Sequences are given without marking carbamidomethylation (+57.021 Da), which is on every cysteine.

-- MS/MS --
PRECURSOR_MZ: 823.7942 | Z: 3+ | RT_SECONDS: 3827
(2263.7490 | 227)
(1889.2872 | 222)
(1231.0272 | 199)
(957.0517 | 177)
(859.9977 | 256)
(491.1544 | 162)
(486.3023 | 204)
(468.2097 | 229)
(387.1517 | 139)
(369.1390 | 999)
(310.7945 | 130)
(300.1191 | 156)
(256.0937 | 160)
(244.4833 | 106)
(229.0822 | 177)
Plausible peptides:
#1 [Acetyl]-ADASVAPPPPLKDELDIVIPTIR (prob. 90%)
Mods: acetylation on the N-terminus | Intensity explained: 66% | Cleavages seen: 6 of 22 | Observed mass: 2468.361 Da
Fragment ions: b2 at 229.08, b3 at 300.12, b4-H2O at 369.14, b4 at 387.15, b5-H2O at 468.21, y4 at 486.30, y15++ at 860.00, y17++ at 957.05

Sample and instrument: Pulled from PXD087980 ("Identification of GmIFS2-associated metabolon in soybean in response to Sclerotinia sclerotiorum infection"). The sample comes from Glycine max. Digestion protease: trypsin. Instrument for these spectra: Q Exactive.